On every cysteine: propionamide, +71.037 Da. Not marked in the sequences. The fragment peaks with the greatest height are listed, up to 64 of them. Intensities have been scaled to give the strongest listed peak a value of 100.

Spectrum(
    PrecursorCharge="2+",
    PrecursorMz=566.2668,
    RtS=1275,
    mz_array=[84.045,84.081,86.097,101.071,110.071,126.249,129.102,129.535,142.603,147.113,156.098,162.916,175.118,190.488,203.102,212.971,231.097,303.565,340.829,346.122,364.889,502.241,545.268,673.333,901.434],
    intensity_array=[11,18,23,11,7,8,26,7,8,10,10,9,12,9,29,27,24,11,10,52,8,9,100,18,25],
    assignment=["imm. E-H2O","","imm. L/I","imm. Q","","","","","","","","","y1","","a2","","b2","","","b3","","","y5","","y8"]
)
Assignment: TEDLQPGSER 99%
Molecular formula: C45H74N14O20
Monoisotopic mass: 1130.5204 Da
Mass error: -1.2 ppm
Explained intensity: 60%
Bonds covered: 4 of 9
Protein: Mannosyltransferase (ALG12, A5PJJ2)
Stretches of unproven order: T1-E2, L4-Q5, P6-E9

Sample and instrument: The sample is from Bos taurus. Experimental condition: strain: German Holstein; material: kidney cortex and medulla; medium: total mixed ration, 15% crude protein. Enzyme: trypsin. Tandem mass spectra were obtained on Q Exactive HF.